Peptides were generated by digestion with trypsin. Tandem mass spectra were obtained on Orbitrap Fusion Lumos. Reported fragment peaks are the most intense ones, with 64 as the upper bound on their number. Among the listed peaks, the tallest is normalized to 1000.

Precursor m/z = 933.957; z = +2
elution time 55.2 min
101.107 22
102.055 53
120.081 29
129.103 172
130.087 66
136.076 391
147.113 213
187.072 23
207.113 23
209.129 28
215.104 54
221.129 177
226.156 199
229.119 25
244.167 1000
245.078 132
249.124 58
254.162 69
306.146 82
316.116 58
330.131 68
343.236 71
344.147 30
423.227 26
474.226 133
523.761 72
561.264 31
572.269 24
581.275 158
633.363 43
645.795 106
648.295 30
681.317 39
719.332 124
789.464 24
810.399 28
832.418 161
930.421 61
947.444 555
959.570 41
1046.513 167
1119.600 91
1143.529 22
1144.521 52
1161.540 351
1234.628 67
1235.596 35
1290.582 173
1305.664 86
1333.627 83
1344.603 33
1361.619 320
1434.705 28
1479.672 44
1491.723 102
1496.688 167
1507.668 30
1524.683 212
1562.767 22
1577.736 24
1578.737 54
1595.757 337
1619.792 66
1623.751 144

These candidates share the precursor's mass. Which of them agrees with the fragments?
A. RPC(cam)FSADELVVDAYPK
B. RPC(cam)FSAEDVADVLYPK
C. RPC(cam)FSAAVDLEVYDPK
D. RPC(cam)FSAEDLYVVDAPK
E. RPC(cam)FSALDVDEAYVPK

RPC(cam)FSALDVDEAYVPK, choice E. b and y ions with a match: 7 for A, 7 for B, 7 for C, 7 for D and 20 for E.

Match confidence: 99%
Fragment matches: y2 (244.167) | b8 (947.444) | immonium Y (136.076) | b10 (1161.540) | y14-H2O (1595.757) | b12 (1361.619) | y1 (147.113) | b13 (1524.683) | y2-H2O (226.156) | b11 (1290.582) | y1-H2O (129.103) | b9 (1046.513) | a13 (1496.688) | b7 (832.418) | b10++ (581.275) | b14 (1623.751) | b8++ (474.226) | internal DE (245.078) | b6 (719.332) | b11++ (645.795) | a12 (1333.627) | internal FSA (306.146) | b9++ (523.761) | y3 (343.236) | b2 (254.162) | internal DVD (330.131) | y1-NH3 (130.087) | b8-NH3 (930.421) | internal DEA (316.116) | internal DV (215.104) | immonium E (102.055) | b10-NH3 (1144.521) | b12++ (681.317) | b12-NH3 (1344.603) | b4 (561.264) | b5 (648.295) | internal VDE (344.147) | b13-NH3 (1507.668) | immonium F (120.081) | internal LD (229.119) | b10-H2O++ (572.269) | b10-H2O (1143.529) | immonium K (101.107)